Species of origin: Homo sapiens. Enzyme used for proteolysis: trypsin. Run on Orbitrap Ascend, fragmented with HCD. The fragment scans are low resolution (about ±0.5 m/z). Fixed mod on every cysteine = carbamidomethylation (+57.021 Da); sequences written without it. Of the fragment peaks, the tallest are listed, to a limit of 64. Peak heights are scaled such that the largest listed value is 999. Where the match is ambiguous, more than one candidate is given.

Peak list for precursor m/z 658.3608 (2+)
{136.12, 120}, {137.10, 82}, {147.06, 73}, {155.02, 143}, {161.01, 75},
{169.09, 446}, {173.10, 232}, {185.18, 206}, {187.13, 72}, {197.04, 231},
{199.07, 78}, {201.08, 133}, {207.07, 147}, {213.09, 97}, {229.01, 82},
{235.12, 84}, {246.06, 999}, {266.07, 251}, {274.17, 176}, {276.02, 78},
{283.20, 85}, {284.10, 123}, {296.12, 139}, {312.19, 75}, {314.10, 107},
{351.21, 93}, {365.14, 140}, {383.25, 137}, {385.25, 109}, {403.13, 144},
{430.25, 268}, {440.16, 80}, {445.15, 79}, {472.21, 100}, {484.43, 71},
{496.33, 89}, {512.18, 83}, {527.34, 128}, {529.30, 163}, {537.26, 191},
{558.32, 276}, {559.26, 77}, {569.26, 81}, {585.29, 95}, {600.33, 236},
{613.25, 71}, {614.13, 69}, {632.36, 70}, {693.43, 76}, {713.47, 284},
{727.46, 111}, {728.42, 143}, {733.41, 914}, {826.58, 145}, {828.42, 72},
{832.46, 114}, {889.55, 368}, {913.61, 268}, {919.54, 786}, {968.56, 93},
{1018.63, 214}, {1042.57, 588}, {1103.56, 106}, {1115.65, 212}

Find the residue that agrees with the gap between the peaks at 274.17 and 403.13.
Measured gap 128.96 versus residue mass 129.04: a match to glutamate (E).

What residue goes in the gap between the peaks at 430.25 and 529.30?
The interval measures 99.05 and matches valine (V), residue mass 99.07.

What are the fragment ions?
| m/z | ion |
|---|---|
| 155.02 | y1 +K[Label:13C(6)15N(2)] |
| 283.20 | y2 +Q |
| 430.25 | y3 +F |
| 529.30 | y4 +V |
| 600.33 | y5 +A |
| 713.47 | y6 +I |
| 826.58 | y7 +L |
| 913.61 | y8 +S |
| 1042.57 | y9 +E |
| 274.17 | b2 +CI |
| 403.13 | b3 +E |
| 472.21 | b4-H2O |
| 585.29 | b5-H2O |
| 246.06 | a2 |

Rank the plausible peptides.
CIESLIAVFQK[Label:13C(6)15N(2)]
Assignment confidence: 0.99
Competing matches: n/a

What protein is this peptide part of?
Protein S100-A11 (S100A11, P31949), residues 13 to 23.

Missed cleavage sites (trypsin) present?
Zero.